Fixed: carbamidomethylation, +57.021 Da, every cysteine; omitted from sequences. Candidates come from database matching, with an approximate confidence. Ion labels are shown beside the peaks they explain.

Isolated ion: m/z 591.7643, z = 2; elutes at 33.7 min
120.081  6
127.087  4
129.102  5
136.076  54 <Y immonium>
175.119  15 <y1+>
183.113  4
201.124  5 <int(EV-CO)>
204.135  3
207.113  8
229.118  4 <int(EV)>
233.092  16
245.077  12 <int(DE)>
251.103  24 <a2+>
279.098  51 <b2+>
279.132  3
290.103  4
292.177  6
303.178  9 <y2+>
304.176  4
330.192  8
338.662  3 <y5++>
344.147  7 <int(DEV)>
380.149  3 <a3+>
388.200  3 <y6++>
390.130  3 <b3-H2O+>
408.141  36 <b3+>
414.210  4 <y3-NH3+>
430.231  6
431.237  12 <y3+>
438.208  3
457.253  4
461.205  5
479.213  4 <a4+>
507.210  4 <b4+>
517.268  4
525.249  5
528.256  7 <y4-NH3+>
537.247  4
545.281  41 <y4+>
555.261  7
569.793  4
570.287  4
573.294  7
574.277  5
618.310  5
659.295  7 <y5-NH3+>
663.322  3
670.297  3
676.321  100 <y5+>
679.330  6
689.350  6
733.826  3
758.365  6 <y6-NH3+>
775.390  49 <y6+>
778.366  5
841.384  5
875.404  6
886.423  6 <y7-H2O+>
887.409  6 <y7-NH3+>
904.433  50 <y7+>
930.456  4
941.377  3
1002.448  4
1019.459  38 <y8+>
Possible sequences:
1) YDEVMNQQR | confident, 99%
Chemical formula: C48H75N15O18S
Monoisotopic mass: 1181.5135 Da
Intensity explained: 76%
Source protein: Protein translocase subunit SecA 1 (secA1, P9WGP5)
Protein positions: 644-652
Species: Mycobacterium tuberculosis

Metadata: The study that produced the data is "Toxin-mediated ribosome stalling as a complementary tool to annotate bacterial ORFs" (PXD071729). Species: Mycobacterium tuberculosis H37Rv. Digestion protease: trypsin. Instrument | Orbitrap Eclipse.